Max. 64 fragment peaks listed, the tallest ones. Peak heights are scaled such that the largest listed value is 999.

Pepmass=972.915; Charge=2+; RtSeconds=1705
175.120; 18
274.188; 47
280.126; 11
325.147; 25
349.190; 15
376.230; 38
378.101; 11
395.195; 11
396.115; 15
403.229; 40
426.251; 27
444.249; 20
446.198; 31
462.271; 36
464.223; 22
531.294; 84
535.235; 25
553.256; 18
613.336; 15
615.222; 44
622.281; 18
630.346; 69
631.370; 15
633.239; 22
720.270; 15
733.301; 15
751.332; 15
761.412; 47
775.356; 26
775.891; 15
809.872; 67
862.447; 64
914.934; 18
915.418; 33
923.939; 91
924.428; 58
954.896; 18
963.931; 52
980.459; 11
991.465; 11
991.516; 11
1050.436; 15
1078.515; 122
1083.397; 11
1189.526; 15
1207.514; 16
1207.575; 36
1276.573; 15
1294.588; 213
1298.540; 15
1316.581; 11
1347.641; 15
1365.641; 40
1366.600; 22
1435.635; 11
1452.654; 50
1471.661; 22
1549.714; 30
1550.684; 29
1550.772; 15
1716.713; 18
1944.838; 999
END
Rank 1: EVS(ph)PSASESETMVQEVR (secure, 99%)
Mods: phosphorylation on S3; Calculated mass: 1943.8184 Da; Order not shown by the fragments: E1-V2, S9-E10
Explained peaks: 1294.588 y11, 1078.515 y9, 923.939 parent-H3PO4++, 531.294 y4, 630.346 y5, 809.872 y15-H3PO4++, 862.447 y7, 1452.654 y13, 274.188 y2, 761.412 y6, 403.229 y3, 1365.641 y12, 1207.575 y10, 1549.714 y14, 775.356 y14++, 633.239 b6-H2O, 175.120 y1, 553.256 b6-H3PO4, 1716.713 y15, 396.115 b3, 613.336 y5-NH3, 720.270 b7-H2O, 1276.573 y11-H2O, 1347.641 y12-H2O, 378.101 b3-H2O, 395.195 b4-H3PO4, 1083.397 b10, 1316.581 b13-H3PO4, 1435.635 y13-NH3

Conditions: Experimental condition: organism: Physcomitrella patens. Protein cleavage by trypsin. Instrument | TripleTOF 5600.